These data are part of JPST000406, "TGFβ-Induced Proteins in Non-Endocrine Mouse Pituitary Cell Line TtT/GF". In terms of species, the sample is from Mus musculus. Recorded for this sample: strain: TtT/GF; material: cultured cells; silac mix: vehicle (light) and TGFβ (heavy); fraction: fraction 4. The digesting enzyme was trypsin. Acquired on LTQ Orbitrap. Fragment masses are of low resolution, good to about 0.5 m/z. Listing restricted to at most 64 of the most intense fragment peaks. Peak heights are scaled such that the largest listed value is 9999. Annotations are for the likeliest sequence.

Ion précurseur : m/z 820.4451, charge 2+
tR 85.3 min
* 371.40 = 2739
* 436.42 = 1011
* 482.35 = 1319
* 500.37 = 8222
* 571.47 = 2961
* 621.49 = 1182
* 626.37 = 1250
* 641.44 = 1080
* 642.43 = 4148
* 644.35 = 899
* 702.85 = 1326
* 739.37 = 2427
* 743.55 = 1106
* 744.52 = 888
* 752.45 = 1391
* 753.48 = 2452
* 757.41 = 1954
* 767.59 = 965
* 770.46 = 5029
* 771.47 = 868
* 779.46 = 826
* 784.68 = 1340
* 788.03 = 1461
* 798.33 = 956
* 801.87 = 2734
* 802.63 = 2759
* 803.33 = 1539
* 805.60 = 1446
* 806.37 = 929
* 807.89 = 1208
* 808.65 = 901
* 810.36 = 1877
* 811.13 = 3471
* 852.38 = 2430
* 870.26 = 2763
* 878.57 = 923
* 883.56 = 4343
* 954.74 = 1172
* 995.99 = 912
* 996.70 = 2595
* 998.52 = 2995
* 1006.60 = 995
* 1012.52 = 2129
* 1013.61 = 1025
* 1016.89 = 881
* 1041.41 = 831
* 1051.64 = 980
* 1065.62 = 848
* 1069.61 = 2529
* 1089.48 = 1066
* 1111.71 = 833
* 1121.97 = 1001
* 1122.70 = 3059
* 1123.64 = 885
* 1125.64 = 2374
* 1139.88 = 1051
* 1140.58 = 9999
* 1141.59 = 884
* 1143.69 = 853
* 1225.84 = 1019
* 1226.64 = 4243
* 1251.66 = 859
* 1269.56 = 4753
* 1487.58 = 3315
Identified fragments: {"371.40": "y3+", "482.35": "y4-H2O+", "500.37": "y4+", "571.47": "y5+", "626.37": "b7-H2O+", "642.43": "y6+", "644.35": "b7+", "739.37": "b8-H2O+", "752.45": "y7-H2O+", "753.48": "y7-NH3+", "757.41": "b8+", "770.46": "y7+", "771.47": "y7+ M+1", "811.13": "prec-H2O++", "852.38": "b9-H2O+", "883.56": "y8+", "996.70": "y9+", "998.52": "b10+", "1051.64": "b11-H2O+", "1069.61": "b11+", "1122.70": "b12-H2O+", "1125.64": "y10+", "1140.58": "b12+", "1141.59": "b12+ M+1", "1226.64": "y11+", "1251.66": "b13-H2O+", "1269.56": "b13+", "1487.58": "b15+"}
Best match: VAGSVTELIQAAEAM[+15.9949]K[+6.0201], probability 0.90
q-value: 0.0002; From protein: Talin-1 (Tln1, P26039); Species: Mus musculus; Precursor neutral mass: 1638.876 Da; Stretches of unproven order: V1-V5, A14-M15